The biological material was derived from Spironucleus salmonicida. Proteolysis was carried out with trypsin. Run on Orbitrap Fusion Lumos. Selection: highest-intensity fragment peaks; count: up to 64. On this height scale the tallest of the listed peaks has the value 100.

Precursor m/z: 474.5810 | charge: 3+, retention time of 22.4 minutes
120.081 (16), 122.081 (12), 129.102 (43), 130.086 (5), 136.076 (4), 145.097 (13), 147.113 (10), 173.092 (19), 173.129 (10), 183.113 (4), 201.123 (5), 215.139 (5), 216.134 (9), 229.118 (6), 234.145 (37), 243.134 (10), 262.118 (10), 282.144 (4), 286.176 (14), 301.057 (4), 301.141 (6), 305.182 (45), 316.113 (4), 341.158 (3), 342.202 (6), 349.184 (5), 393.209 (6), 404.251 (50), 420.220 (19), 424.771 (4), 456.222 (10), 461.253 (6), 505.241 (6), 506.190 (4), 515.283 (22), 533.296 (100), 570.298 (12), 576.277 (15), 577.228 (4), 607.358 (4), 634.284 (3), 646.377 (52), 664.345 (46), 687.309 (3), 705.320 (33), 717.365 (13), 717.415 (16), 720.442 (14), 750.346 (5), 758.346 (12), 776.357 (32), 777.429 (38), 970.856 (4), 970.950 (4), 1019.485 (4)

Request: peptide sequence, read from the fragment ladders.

The neutral mass of the precursor (m/z 474.5810, 3+) is 1420.721 Da.

y ladder (C-terminus first), start = water + proton (19.018):
y1 147.113: +128.095 = K
y2 234.145: +87.032 = S
y3 305.182: +71.037 = A
y4 404.251: +99.069 = V
y5 533.296: +129.045 = E
y6 646.377: +113.081 = L/I
y7 717.415: +71.038 = A
The whole peptide (MH+) lies 704.31 above the last y ion, matching a stretch of undetermined residues

b ladder, starting at 1.007 for a proton, read from the N-terminus:
b? 461.253: +460.246 = a stretch of undetermined residues
b? 576.277: +115.024 = D
b? 705.320: +129.043 = E
b? 776.357: +71.037 = A

Partial sequence: [460.246 Da]DEALEVASK. L = Leu or Ile.

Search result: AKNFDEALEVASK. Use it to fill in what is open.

AKNF weighs 460.243, for the gap of 460.246.
Calculated mass 1420.720 Da; observed 1420.721 Da.

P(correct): 99%
Labelled peaks: 120.081 imm(F) | 129.102 y1-H2O | 130.086 y1-NH3 | 147.113 y1 | 183.113 b2-NH3 | 201.123 internal EV-CO | 215.139 internal LE-CO | 216.134 y2-H2O | 229.118 internal EV | 234.145 y2 | 243.134 internal LE | 262.118 internal NF | 305.182 y3 | 316.113 internal DEA | 342.202 internal LEV | 404.251 y4 | 461.253 b4 | 505.241 internal KNFD | 506.190 internal NFDE | 515.283 y5-H2O | 533.296 y5 | 576.277 b5 | 646.377 y6 | 687.309 b6-H2O | 705.320 b6 | 717.415 y7 | 758.346 b7-H2O | 776.357 b7